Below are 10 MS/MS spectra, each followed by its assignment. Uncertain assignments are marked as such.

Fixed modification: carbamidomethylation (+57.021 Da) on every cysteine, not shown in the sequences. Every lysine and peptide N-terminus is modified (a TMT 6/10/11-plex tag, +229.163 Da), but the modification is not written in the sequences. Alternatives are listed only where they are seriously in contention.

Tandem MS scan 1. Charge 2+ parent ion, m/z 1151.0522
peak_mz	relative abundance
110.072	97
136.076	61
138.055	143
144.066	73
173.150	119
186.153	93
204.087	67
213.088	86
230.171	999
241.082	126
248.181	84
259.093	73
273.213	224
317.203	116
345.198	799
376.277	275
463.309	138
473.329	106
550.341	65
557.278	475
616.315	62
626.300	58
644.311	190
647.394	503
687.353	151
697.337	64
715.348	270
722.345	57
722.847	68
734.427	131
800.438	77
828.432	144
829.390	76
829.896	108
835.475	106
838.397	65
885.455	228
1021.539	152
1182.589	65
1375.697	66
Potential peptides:
1. DPDSALGIS[+79.9663]DGETSPSSK (confident, 99%)
Mass error: +3.1 ppm
Fragment annotation:
230.171 → intact tag
345.198 → b_1
647.394 → y_4
557.278 → b_3
376.277 → y_1
715.348 → b_5
885.455 → b_7
644.311 → b_4
1021.539 → y_8
687.353 → a_5
828.432 → b_6
463.309 → y_2
734.427 → y_5
317.203 → a_1
835.475 → y_6
213.088 → internal PD
800.438 → a_6
1375.697 → y_12-H3PO4
1182.589 → b_10-H3PO4
550.341 → y_3
697.337 → b_5-H2O
616.315 → a_4
626.300 → b_4-H2O

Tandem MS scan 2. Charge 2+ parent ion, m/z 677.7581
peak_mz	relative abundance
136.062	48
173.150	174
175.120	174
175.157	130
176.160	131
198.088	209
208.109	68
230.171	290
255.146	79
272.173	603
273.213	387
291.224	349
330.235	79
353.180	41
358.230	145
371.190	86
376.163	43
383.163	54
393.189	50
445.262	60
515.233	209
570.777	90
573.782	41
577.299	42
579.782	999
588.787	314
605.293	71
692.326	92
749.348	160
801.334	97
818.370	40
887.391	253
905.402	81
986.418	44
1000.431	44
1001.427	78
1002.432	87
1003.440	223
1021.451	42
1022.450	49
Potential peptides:
1. QSCSGS[+79.9663]S[+79.9663]PR (probable, 90%)
2. QSCS[+79.9663]GSS[+79.9663]PR (unlikely, 5%)
Mass error: +2.1 ppm
Fragment annotation, taking the likeliest candidate:
272.173 → y_2
230.171 → intact tag
175.120 → y_1
749.348 → b_5
358.230 → b_1
692.326 → b_4
330.235 → a_1
255.146 → y_2-NH3
605.293 → b_3
445.262 → b_2
577.299 → a_3
818.370 → b_6-H3PO4

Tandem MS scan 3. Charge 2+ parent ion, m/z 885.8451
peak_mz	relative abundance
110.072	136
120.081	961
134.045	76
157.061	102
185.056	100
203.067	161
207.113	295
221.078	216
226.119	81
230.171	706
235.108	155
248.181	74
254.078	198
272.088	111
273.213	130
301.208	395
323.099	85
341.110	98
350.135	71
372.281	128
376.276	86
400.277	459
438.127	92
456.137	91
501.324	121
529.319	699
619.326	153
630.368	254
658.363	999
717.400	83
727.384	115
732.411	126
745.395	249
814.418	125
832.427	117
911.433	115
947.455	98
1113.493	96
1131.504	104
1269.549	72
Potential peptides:
1. AVEESSDS[+79.9663]DSSFSD (possible, 55%)
2. AVEESSDSDS[+79.9663]SFSD (unlikely, 20%)
3. AVEESSDSDSS[+79.9663]FSD (unlikely, 20%)
Fragment annotation, taking the likeliest candidate:
658.363 → b_4
120.081 → immonium F
230.171 → intact tag
529.319 → b_3
400.277 → b_2
301.208 → b_1
207.113 → internal SF-CO
630.368 → a_4
745.395 → b_5
221.078 → y_2
203.067 → y_2-H2O
235.108 → internal SF
273.213 → a_1
372.281 → a_2
814.418 → b_6-H2O
501.324 → a_3
832.427 → b_6
727.384 → b_5-H2O
1131.504 → b_9-H3PO4
947.455 → b_7
717.400 → a_5
134.045 → y_1
350.135 → y_3-H2O

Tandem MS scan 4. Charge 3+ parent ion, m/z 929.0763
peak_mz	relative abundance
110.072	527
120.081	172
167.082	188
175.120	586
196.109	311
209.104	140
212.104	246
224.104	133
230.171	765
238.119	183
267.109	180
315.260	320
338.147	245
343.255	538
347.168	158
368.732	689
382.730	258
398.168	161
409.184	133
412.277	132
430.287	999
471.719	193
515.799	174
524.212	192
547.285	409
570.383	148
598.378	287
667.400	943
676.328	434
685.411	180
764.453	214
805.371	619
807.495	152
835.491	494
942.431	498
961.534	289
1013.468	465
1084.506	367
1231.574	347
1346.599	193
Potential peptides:
1. ISPAS[+79.9663]PAGS[+79.9663]PNADFAAHEESLGDR (confident, 99%)
Mass error: +2.7 ppm
Fragment annotation:
430.287 → b_2
667.400 → b_5-H3PO4
230.171 → intact tag
805.371 → y_7
175.120 → y_1
343.255 → b_1
110.072 → immonium H
942.431 → y_8
835.491 → b_7-H3PO4
1013.468 → y_9
676.328 → y_6
547.285 → y_5
1084.506 → y_10
1231.574 → y_11
315.260 → a_1
598.378 → b_4
212.104 → internal PN
338.147 → internal AHE
764.453 → b_6-H3PO4
471.719 → y_8++
1346.599 → y_12
267.109 → internal HE
120.081 → immonium F
398.168 → internal PNAD
347.168 → y_3
570.383 → a_4
209.104 → internal AH
409.184 → internal AAHE
412.277 → b_2-H2O

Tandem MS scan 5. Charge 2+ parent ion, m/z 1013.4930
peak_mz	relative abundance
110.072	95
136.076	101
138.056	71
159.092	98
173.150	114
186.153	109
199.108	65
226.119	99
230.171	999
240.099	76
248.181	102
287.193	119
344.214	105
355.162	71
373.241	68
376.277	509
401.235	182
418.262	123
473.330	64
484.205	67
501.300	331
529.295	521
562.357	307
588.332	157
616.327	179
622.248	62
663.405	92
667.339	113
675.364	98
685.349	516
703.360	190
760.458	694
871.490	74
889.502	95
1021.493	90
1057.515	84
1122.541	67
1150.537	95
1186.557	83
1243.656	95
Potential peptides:
1. GGGQSS[+79.9663]PQEEPTWK (confident, 98%)
Mass error: +5.1 ppm
Fragment annotation:
230.171 → intact tag
760.458 → y_4
529.295 → b_4
685.349 → b_6-H3PO4
376.277 → y_1
501.300 → a_4
562.357 → y_2
401.235 → b_3
616.327 → b_5
588.332 → a_5
287.193 → b_1
344.214 → b_2
226.119 → internal PQ
159.092 → immonium W
1243.656 → y_8
889.502 → y_5
663.405 → y_3
871.490 → y_5-H2O
355.162 → internal PQE
373.241 → a_3
484.205 → internal PQEE
199.108 → internal PT

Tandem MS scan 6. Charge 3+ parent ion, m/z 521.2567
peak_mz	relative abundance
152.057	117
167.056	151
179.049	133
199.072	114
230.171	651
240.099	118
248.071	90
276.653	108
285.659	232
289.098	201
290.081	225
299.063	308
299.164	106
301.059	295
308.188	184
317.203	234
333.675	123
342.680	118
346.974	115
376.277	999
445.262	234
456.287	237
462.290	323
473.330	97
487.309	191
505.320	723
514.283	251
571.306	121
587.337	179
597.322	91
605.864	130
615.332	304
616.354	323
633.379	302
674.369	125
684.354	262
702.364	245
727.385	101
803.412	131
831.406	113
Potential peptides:
1. SQS[+79.9663]TSEQEK (likely, 65%)
2. SQSTS[+79.9663]EQEK (unlikely, 20%)
3. SQST[+79.9663]SEQEK (unlikely, 15%)
Fragment annotation, taking the likeliest candidate:
376.277 → y_1
505.320 → y_2
230.171 → intact tag
616.354 → y_3-NH3
615.332 → b_4-H3PO4
633.379 → y_3
514.283 → b_3-H3PO4
702.364 → b_5-H3PO4
445.262 → b_2
317.203 → b_1
487.309 → y_2-H2O
308.188 → y_3-H2O++
831.406 → b_6-H3PO4

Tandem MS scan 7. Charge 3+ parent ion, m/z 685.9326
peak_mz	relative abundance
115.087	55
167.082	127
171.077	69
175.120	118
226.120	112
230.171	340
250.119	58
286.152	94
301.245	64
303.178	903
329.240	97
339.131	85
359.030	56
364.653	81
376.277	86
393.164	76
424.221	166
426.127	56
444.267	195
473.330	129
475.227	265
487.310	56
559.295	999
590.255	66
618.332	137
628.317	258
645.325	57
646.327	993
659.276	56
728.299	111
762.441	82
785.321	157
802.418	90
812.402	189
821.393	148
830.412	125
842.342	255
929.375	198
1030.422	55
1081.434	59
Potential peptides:
1. VDDSPSTS[+79.9663]GGSS[+79.9663]DGDQR (possible, 45%)
2. VDDSPSTSGGS[+79.9663]S[+79.9663]DGDQR (unlikely, 30%)
3. VDDSPSTS[+79.9663]GGS[+79.9663]SDGDQR (unlikely, 10%)
4. VDDSPST[+79.9663]SGGSS[+79.9663]DGDQR (unlikely, 10%)
Fragment annotation, taking the likeliest candidate:
559.295 → b_3
646.327 → b_4
303.178 → y_2
230.171 → intact tag
475.227 → y_4
628.317 → b_4-H2O
444.267 → b_2
812.402 → b_6-H2O
618.332 → a_4
830.412 → b_6
175.120 → y_1
329.240 → b_1
286.152 → y_2-NH3
802.418 → a_6
590.255 → y_5
301.245 → a_1
659.276 → y_6-H3PO4

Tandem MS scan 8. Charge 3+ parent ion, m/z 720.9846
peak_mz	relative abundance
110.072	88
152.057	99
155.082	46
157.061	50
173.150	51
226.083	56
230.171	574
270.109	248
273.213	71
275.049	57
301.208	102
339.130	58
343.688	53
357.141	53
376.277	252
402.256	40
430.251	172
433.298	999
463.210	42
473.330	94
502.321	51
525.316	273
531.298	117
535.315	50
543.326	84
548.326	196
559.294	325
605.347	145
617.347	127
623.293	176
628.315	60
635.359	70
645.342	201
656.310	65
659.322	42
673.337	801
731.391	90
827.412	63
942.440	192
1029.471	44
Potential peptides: none found

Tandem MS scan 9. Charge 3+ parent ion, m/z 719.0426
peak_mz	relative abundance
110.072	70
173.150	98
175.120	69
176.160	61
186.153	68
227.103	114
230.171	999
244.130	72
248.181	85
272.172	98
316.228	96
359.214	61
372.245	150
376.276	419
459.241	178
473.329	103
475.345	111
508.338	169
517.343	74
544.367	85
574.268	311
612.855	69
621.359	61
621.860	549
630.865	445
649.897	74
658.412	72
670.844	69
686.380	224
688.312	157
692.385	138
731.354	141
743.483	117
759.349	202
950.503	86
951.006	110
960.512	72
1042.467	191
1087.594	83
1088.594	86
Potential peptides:
1. GGDDGGAPADKNS[+79.9663]VK (confident, 99%)
Mass error: +6.2 ppm
Fragment annotation:
230.171 → intact tag
376.276 → y_1
574.268 → b_4
686.380 → prec-H3PO4+++
759.349 → b_7
1042.467 → b_10
459.241 → b_3
508.338 → y_5-H3PO4++
688.312 → b_6
731.354 → a_7
475.345 → y_2
544.367 → y_3-H3PO4
649.897 → y_8-H3PO4++
658.412 → y_4-H3PO4

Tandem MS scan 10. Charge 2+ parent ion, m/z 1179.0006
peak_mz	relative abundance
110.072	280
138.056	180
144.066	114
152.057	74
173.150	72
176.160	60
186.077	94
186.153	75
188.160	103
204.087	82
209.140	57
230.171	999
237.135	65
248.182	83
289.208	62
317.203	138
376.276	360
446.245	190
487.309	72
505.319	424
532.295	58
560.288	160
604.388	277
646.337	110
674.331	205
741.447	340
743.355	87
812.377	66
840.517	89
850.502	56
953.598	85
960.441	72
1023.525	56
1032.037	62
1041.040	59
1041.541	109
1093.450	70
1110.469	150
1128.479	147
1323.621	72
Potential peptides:
1. SENNS[+79.9663]S[+79.9663]NS[+79.9663]DIVHVEK (confident, 99%)
Mass error: +3.2 ppm
Fragment annotation:
230.171 → intact tag
505.319 → y_2
376.276 → y_1
741.447 → y_4
110.072 → immonium H
604.388 → y_3
674.331 → b_4
446.245 → b_2
560.288 → b_3
317.203 → b_1
646.337 → a_4
840.517 → y_5
743.355 → b_5-H3PO4
953.598 → y_6
487.309 → y_2-H2O
237.135 → internal VH
289.208 → a_1
532.295 → a_3
209.140 → internal VH-CO

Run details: Species: Mus musculus. The study examines signaling changes underlying beta-cell dysfunction in obese diabetic db/db mice and their recovery toward a normal phenotype when moved from a hyperglycemic to a euglycemic environment. Pancreatic islets from db/db and wild-type mice were profiled by TMT-based quantitative phosphoproteomics and sialylated N-glycopeptide proteomics.